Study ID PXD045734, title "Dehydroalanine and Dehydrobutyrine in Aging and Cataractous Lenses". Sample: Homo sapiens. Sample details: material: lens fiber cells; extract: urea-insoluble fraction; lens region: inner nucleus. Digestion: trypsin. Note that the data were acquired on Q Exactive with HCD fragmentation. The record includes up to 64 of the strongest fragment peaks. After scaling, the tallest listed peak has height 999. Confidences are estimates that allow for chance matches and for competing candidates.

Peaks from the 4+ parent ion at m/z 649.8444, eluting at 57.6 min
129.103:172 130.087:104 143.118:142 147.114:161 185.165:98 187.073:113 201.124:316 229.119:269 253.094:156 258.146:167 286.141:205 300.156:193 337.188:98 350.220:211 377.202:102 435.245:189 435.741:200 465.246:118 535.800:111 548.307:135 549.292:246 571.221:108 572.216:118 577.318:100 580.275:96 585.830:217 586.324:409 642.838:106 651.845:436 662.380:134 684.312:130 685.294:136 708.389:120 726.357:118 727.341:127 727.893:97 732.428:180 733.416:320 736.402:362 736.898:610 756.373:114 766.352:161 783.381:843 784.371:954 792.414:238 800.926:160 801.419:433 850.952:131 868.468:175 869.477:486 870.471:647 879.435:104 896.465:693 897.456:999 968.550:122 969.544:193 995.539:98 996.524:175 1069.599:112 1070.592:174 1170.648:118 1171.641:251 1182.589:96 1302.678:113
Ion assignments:
y1-H2O+	129.10
y1-NH3+	130.09
y1+	147.11
a2+	185.17
EG internal	187.07
TV internal	201.12
VE internal	229.12
HD internal	253.09
y2-H2O+	258.15
VEG internal	286.14
EGL internal	300.16
b3+	350.22
y3+	377.20
y8++	435.74
b4+	465.25
y10++	535.80
y5+	549.29
y11-H2O++	577.32
y11++	586.32
y12-H2O++	642.84
y12++	651.85
y6+	662.38
y13++	708.39
b6+	726.36
y14-H2O++	727.89
y7+	733.42
y14++	736.90
b7-NH3+	766.35
b7+	783.38
y15-H2O++	792.41
y15++	801.42
y16++	850.95
a8+	868.47
y8+	870.47
b8-NH3+	879.44
b8+	896.47
y9+	969.54
b9+	995.54
y10+	1070.59
y11+	1171.64
y12+	1302.68
First choice: VIHDNFGIVEGLMTTVHAITATQ(+0.98)K [0.95]
Formula: C115H186N30O36S | Calculated mass: 2595.3367 Da | Intensity explained: 64% | Protein: Glyceraldehyde-3-phosphate dehydrogenase (GAPDH, P04406) | Protein positions: 163-186